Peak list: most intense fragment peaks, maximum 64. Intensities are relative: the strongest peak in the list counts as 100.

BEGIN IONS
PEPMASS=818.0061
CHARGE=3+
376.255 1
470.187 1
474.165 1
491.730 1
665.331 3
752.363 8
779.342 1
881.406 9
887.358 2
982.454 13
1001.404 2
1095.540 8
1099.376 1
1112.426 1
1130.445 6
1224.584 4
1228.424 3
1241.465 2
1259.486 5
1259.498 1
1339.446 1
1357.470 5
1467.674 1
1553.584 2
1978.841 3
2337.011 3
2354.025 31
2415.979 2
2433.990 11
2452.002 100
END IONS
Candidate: ETTC(+119.00)SKESNEELTESC(+57.02)ETKK
ID confidence: long shot, 35%
Could also be: another sequence or form (likely, 65%)
Labelled peaks:
- 376.255: y3
- 491.730: y8++
- 665.331: y5
- 752.363: y6
- 881.406: y7
- 982.454: y8
- 1095.540: y9
- 1224.584: y10
- 1467.674: y12

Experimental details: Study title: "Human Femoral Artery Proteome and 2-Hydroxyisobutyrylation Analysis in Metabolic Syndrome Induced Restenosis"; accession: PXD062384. organism=Homo sapiens. The protease used was trypsin. The instrument used was timsTOF Pro. Fragments with a clear isotope pattern were recalculated as singly charged ions.